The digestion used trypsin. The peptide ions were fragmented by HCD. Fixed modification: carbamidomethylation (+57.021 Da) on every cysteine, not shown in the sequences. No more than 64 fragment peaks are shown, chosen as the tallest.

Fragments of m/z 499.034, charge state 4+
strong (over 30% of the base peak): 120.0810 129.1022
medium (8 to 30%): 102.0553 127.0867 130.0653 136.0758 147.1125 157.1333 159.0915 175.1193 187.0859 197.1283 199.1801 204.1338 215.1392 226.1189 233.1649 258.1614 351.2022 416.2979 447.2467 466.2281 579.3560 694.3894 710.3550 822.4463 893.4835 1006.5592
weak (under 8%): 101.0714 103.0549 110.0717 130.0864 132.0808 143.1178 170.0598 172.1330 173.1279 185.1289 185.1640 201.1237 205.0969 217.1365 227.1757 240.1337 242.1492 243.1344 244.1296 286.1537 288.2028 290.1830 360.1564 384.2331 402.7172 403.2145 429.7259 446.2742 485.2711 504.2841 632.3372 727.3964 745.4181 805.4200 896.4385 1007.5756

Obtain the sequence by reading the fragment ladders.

Neutral mass 1992.107 Da (precursor m/z 499.034, 4+).

y series, read from the C-terminus, starting from water plus a proton (19.018):
y1 175.1193: +156.1015 = R
y2 288.2028: +113.0835 = L/I
y3 416.2979: +128.0951 = K
y4 579.3560: +163.0581 = Y
y5 694.3894: +115.0334 = D
y6 822.4463: +128.0569 = Q
y7 893.4835: +71.0372 = A
y8 1006.5592: +113.0757 = L/I
Subtracting the last y ion from MH+: 986.55 = an unassigned stretch

For the b series, read from the N-terminus and start from a proton (1.007):
b? 504.2841: +503.2768 = an unassigned stretch
b? 632.3372: +128.0531 = Q
b? 745.4181: +113.0809 = L/I

Between the cleavages of b 745.4181 and y 1006.5592, by the precursor mass: 242.14 = a mass that would fit E + L/I, or K + N

The steps fix [503.2768 Da]QL[242.14 Da]LAQDYKLR, where a mass stands for residues that they leave open. L = Leu or Ile.

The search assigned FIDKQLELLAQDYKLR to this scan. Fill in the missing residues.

503.2768: FIDK, 503.274 by calculation
242.14: EL, 242.127 by calculation
The whole peptide comes to 1992.104 Da, against 1992.107 measured.

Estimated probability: 99%
Fragment annotation: 175.1193 = y(1), 288.2028 = y(2), 416.2979 = y(3), 579.3560 = y(4), 290.1830 = y(4)++, 694.3894 = y(5), 822.4463 = y(6), 893.4835 = y(7), 447.2467 = y(7)++, 1006.5592 = y(8), 504.2841 = b(4), 632.3372 = b(5), 745.4181 = b(6), 805.4200 = y(6)-NH3, 402.7172 = y(6)-H2O++, 403.2145 = y(6)-NH3++, 244.1296 = b(4)-NH3++, 485.2711 = b(8)-H2O++, 233.1649 = a(2), 157.1333 = LA-CO internal, 185.1289 = LA internal, 199.1801 = LL-CO internal, 215.1392 = LE-CO internal, 227.1757 = LL internal, 242.1492 = QL internal, 243.1344 = LE internal, 101.0714 = immonium Q, 102.0553 = immonium E, 120.0810 = immonium F, 136.0758 = immonium Y